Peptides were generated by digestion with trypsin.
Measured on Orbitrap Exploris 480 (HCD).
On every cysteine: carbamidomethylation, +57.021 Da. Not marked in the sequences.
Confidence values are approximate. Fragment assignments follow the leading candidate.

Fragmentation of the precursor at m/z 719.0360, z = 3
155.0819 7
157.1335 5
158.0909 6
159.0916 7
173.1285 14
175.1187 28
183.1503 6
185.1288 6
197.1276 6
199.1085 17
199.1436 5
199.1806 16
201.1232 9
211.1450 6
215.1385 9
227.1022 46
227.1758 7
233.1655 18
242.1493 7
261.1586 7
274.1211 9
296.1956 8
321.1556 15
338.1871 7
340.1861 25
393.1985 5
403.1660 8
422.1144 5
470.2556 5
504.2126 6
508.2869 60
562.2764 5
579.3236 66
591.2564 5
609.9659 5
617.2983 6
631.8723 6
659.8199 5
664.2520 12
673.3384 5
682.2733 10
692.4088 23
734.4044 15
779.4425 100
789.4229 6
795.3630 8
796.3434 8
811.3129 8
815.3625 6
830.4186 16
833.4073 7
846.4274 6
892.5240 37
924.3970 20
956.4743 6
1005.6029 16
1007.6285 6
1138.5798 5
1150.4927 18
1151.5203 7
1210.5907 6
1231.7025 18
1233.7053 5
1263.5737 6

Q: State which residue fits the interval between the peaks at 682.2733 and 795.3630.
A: They sit 113.0897 apart, and that matches leucine or isoleucine (L/I) (residue mass 113.0841).

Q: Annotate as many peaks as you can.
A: 779.4425 (y7), 579.3236 (y5), 508.2869 (y4), 227.1022 (internal EP), 892.5240 (y8), 175.1187 (y1), 340.1861 (internal LEP), 692.4088 (y6), 924.3970 (b7), 1231.7025 (y11), 233.1655 (a2), 1150.4927 (b9), 199.1085 (internal EP-CO), 1005.6029 (y9), 199.1806 (internal LI-CO), 321.1556 (y2-NH3), 173.1285 (internal IS-CO), 664.2520 (b5-H2O), 682.2733 (b5), 201.1232 (internal IS), 274.1211 (internal CL), 403.1660 (internal CLE), 795.3630 (b6), 338.1871 (y2), 242.1493 (internal IAG), 227.1758 (internal LI), 261.1586 (b2), 185.1288 (internal IA), 1263.5737 (b10), 158.0909 (y1-NH3), 504.2126 (internal TCLE), 157.1335 (internal IA-CO), 422.1144 (internal CTC), 393.1985 (a3)

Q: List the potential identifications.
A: IFCTCLEPELISIAGIYR
Probability: 0.99
Other possibilities: nothing close